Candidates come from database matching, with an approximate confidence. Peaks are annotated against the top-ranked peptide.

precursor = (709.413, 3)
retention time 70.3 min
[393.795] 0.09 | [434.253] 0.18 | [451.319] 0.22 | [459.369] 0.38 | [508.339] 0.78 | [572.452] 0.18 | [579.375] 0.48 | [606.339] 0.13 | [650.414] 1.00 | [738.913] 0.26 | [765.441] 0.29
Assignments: 451.319 y1+, 508.339 y2+, 579.375 y3+, 650.414 y4+, 765.441 y5+, 434.253 b1+, 738.913 b10++
Putative IDs:
1. (tmtpro)-EMRILMLGLDAAGK(tmtpro) | 90%
Chemical formula: C81[13C]14H166N20[15N]4O25S2
Explained intensity: 80%
Bond coverage: 6 of 13
Taxon: Homo sapiens
Observed mass: 2125.217 Da
Order not fixed by the main ion series: M2-L9

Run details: Organism of origin: Homo sapiens. Urea lysis, reduction/alkylation, Lys-C digestion, TMTpro 16-plex labelling, pooling, high-pH reversed-phase fractionation into 24 concatenated fractions; nanoLC C18 120-min gradient, Q Exactive HF-X, top-20 DDA. Sample details: run type: fraction series; extract: whole proteome (no phospho-enrichment); tmt channels: vehicle (DMSO) or ALK inhibitor (AL1), monoculture or coculture with fibroblasts, 4 replicates each; fraction: 02.